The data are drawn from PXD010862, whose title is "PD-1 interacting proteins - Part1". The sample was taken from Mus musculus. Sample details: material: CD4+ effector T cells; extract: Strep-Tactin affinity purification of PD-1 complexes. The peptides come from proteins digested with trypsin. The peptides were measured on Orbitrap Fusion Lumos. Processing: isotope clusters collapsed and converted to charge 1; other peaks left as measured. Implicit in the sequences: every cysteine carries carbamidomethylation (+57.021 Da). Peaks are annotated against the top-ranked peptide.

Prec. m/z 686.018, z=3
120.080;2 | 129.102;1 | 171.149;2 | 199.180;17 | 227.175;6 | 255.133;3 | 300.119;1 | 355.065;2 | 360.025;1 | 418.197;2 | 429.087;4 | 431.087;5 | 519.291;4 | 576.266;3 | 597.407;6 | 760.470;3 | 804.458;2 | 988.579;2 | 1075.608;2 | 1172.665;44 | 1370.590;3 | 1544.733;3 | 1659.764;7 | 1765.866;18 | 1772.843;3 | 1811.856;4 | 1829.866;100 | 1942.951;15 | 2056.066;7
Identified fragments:
ion	m/z
y5	519.29
y8 +TAL	804.46
y15	1544.73
y16 +D	1659.76
y17 +L	1772.84
y18 +G	1829.87
y19 +I	1942.95
b2 +II	227.18
y1-H2O	129.10
y18-CH4SO	1765.87
y18-H2O	1811.86
a2	199.18
imm. F	120.08
Top candidate: IIGLDQVAGM(+15.99)SETALPGAFK + a sodium ion in place of a proton (+21.982 Da) (site open) [tentative, 40%]